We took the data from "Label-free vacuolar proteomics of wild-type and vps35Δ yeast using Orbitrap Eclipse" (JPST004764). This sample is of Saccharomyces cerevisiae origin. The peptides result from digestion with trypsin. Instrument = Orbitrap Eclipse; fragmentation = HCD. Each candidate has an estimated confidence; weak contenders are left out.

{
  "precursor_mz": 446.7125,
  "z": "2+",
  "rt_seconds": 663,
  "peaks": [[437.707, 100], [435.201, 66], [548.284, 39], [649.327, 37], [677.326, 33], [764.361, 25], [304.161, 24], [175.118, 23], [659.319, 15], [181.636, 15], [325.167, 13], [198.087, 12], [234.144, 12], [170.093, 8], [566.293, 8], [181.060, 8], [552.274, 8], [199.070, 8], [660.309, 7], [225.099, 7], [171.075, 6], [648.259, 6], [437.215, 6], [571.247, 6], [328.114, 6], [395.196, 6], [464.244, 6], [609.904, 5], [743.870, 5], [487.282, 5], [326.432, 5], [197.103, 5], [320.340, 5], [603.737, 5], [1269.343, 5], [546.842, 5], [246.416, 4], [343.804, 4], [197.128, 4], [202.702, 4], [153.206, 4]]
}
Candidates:
1. QSELMER - secure
Monoisotopic mass: 891.4120 Da
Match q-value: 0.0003
Organism: Saccharomyces cerevisiae
Observed mass: 891.410 Da
Order not fixed by the main ion series: none
Fragment annotation: 175.118 (y1), 198.087 (b2-H2O), 199.070 (b2-NH3), 304.161 (y2), 328.114 (b3-NH3), 435.201 (y3), 437.707 (p-H2O++), 548.284 (y4), 571.247 (b5-H2O), 659.319 (y5-H2O), 677.326 (y5), 764.361 (y6)